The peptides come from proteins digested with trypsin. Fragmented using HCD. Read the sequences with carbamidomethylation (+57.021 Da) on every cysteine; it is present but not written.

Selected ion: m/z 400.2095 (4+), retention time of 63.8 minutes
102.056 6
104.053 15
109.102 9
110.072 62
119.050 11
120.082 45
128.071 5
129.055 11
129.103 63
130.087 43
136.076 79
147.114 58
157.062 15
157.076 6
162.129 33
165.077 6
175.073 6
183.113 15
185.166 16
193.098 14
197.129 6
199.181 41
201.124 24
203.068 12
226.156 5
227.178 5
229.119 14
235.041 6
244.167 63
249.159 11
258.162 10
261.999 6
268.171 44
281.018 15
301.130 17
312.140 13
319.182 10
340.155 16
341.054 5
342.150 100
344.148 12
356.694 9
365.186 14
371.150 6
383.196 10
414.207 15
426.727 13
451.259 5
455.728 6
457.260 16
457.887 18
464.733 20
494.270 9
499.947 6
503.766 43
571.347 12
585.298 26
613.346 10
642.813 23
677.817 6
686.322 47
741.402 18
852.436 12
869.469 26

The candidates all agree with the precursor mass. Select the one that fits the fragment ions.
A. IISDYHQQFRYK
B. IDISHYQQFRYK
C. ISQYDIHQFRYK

Answer: A
Count the b and y ions that match: 11 for A, 7 for B and 4 for C.

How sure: 99%
What each peak is:
110.072 → imm(H)
120.082 → imm(F)
129.103 → y1-18
130.087 → y1-17
136.076 → imm(Y)
147.114 → y1
175.073 → int SD-28
183.113 → int IS-18
199.181 → a2
201.124 → int IS
203.068 → int SD
227.178 → b2
301.130 → int YH
365.186 → b6(2+)
426.727 → y6-17(2+)
457.887 → y10(3+)
503.766 → y7(2+)
585.298 → y8(2+)
613.346 → y4
642.813 → y9(2+)
677.817 → y10-17(2+)
686.322 → y10(2+)
741.402 → y5
852.436 → y6-17
869.469 → y6